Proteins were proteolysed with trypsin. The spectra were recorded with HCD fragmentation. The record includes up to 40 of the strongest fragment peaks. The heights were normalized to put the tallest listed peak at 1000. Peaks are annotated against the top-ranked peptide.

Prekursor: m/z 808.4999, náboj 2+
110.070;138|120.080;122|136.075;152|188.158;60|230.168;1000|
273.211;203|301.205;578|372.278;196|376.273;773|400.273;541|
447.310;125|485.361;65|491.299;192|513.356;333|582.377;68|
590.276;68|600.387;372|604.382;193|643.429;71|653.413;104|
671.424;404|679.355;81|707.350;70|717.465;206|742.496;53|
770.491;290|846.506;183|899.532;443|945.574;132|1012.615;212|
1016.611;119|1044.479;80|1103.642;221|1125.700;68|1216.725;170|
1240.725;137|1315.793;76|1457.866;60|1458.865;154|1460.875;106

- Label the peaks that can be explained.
  y1: 376.273
y2: 491.299
y3: 604.382
y4: 717.465
y5: 846.506
y6: 945.574
y7: 1016.611
y8: 1103.642
y9: 1216.725
y10: 1315.793
b1: 301.205
b2: 400.273
b3: 513.356
b4: 600.387
b5: 671.424
b6: 770.491
b7: 899.532
b8: 1012.615
b9: 1125.700
b10: 1240.725
b4-H2O: 582.377
b5-H2O: 653.413
a1: 273.211
a2: 372.278
a3: 485.361
a5: 643.429
a6: 742.496
whole tag: 230.168

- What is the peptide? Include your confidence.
  (+229.16)-AVLSAVELLDK(+229.16) 99%